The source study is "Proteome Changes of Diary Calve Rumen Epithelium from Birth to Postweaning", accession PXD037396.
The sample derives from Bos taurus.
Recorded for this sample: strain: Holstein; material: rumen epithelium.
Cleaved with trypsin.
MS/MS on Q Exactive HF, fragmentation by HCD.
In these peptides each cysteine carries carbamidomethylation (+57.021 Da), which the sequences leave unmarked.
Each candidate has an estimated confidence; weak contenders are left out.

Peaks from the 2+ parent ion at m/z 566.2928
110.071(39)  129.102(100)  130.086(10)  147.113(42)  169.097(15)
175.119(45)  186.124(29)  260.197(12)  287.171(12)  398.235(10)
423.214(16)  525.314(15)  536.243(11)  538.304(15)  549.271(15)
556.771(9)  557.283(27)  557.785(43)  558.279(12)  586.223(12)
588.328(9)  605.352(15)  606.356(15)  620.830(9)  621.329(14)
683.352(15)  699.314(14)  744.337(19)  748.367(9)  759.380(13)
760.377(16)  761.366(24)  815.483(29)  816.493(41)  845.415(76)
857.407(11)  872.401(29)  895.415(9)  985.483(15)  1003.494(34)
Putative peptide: KGTPCAEQIK
Confidence: 0.99
Mods: only the fixed ones | Neutral mass: 1130.571 Da | Order not fixed by the main ion series: A6-E7
Fragment annotation:
129.102 → y1-H2O
845.415 → y7
557.785 → precursor-NH3^2
147.113 → y1
1003.494 → y9
186.124 → b2
872.401 → b8
557.283 → precursor-H2O^2
744.337 → b7
423.214 → y7^2
169.097 → b2-NH3
985.483 → b9
699.314 → int(PCAEQI)
260.197 → y2
287.171 → b3
130.086 → y1-NH3
588.328 → y5
748.367 → y6